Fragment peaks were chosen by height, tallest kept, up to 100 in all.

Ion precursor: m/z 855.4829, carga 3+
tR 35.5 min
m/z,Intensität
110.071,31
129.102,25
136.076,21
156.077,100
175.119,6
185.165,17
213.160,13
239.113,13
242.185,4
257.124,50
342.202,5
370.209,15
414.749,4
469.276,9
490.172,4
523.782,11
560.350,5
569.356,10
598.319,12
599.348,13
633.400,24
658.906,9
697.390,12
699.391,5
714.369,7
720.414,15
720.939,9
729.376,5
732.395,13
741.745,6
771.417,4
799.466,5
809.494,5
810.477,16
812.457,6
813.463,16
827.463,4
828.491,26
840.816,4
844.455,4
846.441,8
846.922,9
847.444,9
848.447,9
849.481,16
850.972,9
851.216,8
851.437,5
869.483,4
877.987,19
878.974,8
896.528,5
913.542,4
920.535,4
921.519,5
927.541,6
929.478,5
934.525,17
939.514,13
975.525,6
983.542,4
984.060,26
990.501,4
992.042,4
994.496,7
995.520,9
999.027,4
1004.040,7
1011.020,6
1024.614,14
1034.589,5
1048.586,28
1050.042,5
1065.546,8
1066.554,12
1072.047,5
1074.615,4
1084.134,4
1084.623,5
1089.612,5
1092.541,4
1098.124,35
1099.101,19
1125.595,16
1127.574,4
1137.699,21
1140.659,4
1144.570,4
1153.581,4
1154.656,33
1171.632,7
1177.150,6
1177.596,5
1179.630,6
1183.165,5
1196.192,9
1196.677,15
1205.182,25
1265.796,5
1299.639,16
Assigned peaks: 156.077 [y1 +H]; 257.124 [y2 +T]; 370.209 [y3 +L]; 469.276 [y4 +V]; 598.319 [y5 +E]; 697.390 [y6 +V]; 810.477 [y7 +L]; 939.514 [y8 +E]; 1125.595 [y9 +W]; 1299.639 [y10 +C[Propionamide]]; 714.369 [y11^2 +K]; 983.542 [y16^2]; 741.745 [y18^3 +TR]; 213.160 [b2 +IV]; 342.202 [b3 +E]; 599.348 [b5 +TR]; 809.494 [b7 +PL]; 896.528 [b8 +S]; 1024.614 [b9 +K]; 1137.699 [b10 +L]; 569.356 [b10^2]; 1265.796 [b11 +K]; 633.400 [b11^2]; 813.463 [b13^2 +C[Propionamide]W]; 877.987 [b14^2 +E]; 934.525 [b15^2 +L]; 984.060 [b16^2 +V]; 1048.586 [b17^2 +E]; 1098.124 [b18^2 +V]; 1154.656 [b19^2 +L]; 1205.182 [b20^2 +T]; 239.113 [y2-H2O]; 560.350 [b10-H2O^2]; 1089.612 [b18-NH3^2]; 1196.677 [b20-NH3^2]; 185.165 [a2]; 849.481 [precursor-H2O^3]; 242.185 [int(KL)]; 490.172 [int(C[Propionamide]WE)]; 110.071 [imm H]
Best hit: IVETRPLSKLKC[Propionamide]WELVEVLTH
P(correct): 90%
Mods: propionamide on C12
Elemental formula: C117H194N30O32S
Mass error: +2.8 ppm
Bonds covered: 17 of 20
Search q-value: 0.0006
Protein match: Small ribosomal subunit protein uS17 (rpsQ, B2UMT0)
Position in protein: 70-90
Order not fixed by the main ion series: I1-V2, T4-R5, P6-L7

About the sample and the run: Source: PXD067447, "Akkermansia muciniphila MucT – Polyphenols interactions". The sample was taken from Akkermansia muciniphila ATCC BAA-835. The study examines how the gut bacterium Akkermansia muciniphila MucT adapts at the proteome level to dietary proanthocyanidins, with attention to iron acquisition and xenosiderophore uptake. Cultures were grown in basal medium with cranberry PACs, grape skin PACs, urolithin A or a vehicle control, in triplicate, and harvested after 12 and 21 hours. Conditions of this sample: strain: MucT (ATCC BAA-835); material: cells; medium: basal medium; treatment: vehicle control; time: 21 h. Protein cleavage by trypsin. Fragmentation by HCD; spectra measured on Orbitrap Exploris 480.